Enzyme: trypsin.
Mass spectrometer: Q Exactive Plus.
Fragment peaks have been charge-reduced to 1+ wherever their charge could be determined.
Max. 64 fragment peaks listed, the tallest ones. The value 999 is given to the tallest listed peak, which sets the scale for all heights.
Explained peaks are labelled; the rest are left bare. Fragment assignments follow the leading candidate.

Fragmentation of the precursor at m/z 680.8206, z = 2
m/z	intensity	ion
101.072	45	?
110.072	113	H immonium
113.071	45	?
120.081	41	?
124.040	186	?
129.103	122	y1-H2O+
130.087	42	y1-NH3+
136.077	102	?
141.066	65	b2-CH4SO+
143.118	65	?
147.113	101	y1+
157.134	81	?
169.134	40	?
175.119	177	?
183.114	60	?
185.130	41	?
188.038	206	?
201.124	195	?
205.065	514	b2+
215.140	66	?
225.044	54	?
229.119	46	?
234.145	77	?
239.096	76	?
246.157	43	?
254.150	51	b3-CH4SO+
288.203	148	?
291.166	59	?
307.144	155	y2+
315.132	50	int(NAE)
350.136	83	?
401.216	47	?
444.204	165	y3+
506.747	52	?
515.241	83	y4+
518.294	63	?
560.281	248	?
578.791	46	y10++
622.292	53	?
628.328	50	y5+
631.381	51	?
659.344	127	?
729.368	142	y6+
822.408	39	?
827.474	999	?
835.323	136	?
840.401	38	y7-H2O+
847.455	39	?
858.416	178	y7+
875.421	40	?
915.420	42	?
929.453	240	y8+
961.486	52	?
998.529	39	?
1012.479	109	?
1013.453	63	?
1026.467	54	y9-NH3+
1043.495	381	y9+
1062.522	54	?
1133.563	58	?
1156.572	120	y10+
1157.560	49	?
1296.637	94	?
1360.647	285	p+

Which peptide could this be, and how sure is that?
GM(+15.99)INAETLAHC(+57.02)K
How sure: 99%
Other contenders: none in contention

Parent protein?
Hydroxyacid dehydrogenase (HWQ14_06310, A0A7H8UBS4), residues 212 to 223.

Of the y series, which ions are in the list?
y1, y2, y3, y4, y5, y6, y7, y8, y9 and y10.